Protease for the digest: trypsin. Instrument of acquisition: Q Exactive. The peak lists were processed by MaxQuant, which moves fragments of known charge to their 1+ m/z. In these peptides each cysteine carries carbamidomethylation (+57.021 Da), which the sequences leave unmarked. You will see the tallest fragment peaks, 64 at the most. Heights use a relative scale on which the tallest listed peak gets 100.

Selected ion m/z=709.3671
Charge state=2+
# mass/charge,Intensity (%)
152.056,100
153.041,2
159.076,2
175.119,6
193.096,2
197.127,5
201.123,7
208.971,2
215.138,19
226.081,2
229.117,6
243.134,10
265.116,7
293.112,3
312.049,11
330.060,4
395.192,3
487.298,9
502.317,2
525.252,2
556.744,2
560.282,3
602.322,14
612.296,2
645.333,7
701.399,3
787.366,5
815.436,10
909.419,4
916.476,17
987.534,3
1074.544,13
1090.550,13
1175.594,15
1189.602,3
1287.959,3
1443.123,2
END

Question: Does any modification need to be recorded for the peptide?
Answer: Modifications to report: none.

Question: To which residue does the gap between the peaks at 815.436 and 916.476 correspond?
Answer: The difference is 101.040, which corresponds to threonine (T), residue mass 101.048.

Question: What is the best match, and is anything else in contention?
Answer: EITSATNVDQAIR (99%)

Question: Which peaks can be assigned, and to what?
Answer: 175.119 [y1]; 487.298 [y4]; 602.322 [y5]; 701.399 [y6]; 815.436 [y7]; 916.476 [y8]; 987.534 [y9]; 1074.544 [y10]; 1175.594 [y11]; 243.134 [b2]; 215.138 [a2]

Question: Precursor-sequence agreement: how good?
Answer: Theory gives m/z 709.3677; the error is then -0.9 ppm.

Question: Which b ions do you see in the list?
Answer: b2.